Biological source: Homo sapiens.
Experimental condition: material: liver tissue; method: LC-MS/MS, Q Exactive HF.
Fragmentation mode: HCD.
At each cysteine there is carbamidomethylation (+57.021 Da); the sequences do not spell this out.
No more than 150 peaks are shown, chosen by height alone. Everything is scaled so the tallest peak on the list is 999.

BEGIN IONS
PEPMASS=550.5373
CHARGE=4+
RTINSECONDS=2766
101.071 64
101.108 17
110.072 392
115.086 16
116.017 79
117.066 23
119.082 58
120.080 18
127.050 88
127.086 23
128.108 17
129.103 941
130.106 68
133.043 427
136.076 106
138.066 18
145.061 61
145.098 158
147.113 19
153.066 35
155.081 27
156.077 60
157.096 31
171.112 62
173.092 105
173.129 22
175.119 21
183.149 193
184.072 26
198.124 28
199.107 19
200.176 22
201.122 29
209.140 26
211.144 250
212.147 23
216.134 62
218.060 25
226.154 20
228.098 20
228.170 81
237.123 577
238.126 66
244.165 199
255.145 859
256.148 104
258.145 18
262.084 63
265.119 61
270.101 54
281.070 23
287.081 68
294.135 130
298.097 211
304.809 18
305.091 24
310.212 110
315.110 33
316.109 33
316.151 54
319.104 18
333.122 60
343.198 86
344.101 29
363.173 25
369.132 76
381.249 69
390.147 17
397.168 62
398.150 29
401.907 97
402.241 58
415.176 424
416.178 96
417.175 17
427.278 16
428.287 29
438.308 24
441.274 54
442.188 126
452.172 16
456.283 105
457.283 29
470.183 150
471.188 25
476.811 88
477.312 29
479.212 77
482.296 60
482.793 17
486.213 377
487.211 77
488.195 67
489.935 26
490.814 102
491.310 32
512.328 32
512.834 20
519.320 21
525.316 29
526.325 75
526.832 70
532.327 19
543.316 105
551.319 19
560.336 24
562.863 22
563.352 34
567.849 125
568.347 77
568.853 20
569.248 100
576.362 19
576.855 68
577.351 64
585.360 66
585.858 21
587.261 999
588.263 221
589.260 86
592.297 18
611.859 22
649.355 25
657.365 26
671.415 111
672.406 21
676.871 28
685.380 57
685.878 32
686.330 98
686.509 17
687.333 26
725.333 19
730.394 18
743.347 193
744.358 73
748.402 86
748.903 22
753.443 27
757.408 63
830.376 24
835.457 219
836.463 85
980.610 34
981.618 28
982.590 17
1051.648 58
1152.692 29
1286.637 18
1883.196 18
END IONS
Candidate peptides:
1. KVDLSKPLVATCGSGVTACHV, secure
Modifications: only the fixed ones; Precursor error: +0.6 ppm; Bonds covered: 16 of 20; From protein: 3-mercaptopyruvate sulfurtransferase (MPST, P25325); Order not shown by the fragments: K1-V2, P7-L8, C12-G13, H20-V21
Fragment assignments: y5 587.26; GV-CO internal 129.10; y2 255.15; immonium C(cam) 133.04; y3 415.18; immonium H 110.07; y4 486.21; b2-NH3 211.14; y5 iso1 588.26; CH internal 298.10; y7 743.35; AT-CO internal 145.10; TACH internal 470.18; y5++ 294.14; b11-H2O++ 567.85; b6 671.42; PLV internal 310.21; b4 456.28; b5 543.32; AT internal 173.09; y2 iso1 256.15; b9++ 490.81; y5-H2O 569.25; y6 686.33; y3 iso1 416.18; GS-H2O internal 127.05; b15-H2O++ 748.40; b3 343.20; b2 228.17; b11-H2O++ iso1 568.35; ACH internal 369.13; b10++ 526.33; PLVA internal 381.25; b11++ 576.86; CGS-H2O internal 287.08; GV-CO internal iso1 130.11; TC internal 262.08; b15++ 757.41; VA internal 171.11; SK internal 216.13; y3-H2O 397.17; GS internal 145.06; ATC internal 333.12; b9-NH3++ 482.30; b10 1051.65; b13++ 685.38; DLS internal 316.15; CH-CO internal 270.10; b8++ 441.27; b9 980.61; ATC-H2O internal 315.11; b13++ iso1 685.88; GV internal 157.10; b11 1152.69; b4 iso1 457.28; a4 428.29; LS internal 201.12; b13-NH3++ 676.87; SK-H2O internal 198.12; b9 iso1 981.62; AT-H2O internal 155.08; y6 iso1 687.33; y7-H2O++ 363.17; CG internal 218.06; TACH internal iso1 471.19; y8 830.38; KPLV internal 438.31; CGS internal 305.09; GS-CO internal 117.07; b2-NH3 iso1 212.15; b15-H2O++ iso1 748.90; LS-CO internal 173.13; a2 200.18; KP internal 226.15; b11-H2O++ iso2 568.85; y7-H2O 725.33; GVT internal 258.15; ATCG internal 390.15; a1 101.11